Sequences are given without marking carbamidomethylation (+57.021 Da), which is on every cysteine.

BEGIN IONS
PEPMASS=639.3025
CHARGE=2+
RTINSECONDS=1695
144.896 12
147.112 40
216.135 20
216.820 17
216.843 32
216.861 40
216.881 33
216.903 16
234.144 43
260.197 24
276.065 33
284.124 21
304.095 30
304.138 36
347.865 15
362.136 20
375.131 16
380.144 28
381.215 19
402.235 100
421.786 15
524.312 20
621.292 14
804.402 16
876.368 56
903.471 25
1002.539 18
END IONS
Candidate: DCVVMRDPASK
Confidence in the match: 99%
Share of listed intensity explained: 51%
Backbone bonds with an ion: 6 of 10
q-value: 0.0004
Protein: Heterogeneous nuclear ribonucleoproteins A2/B1 (HNRNPA2B1, Q2HJ60)
Location: 37-47
Protein's organism: Bos taurus
Termini: one end was not made by the enzyme
Order not fixed by the main ion series: D1-C2, M5-D7, P8-A9
Identified fragments:
147.11 y1
216.14 y2-H2O
234.14 y2
276.07 b2
284.12 DPA internal
375.13 b3
402.24 y4
804.40 y7
876.37 b7
903.47 y8
1002.54 y9

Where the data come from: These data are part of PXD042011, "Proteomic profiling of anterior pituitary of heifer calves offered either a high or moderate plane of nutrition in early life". Source species: Bos taurus. Sample details: material: anterior pituitary; time: 21 weeks of age. Digestion of the proteins employed trypsin. Which instrument and fragmentation? Q Exactive HF and HCD.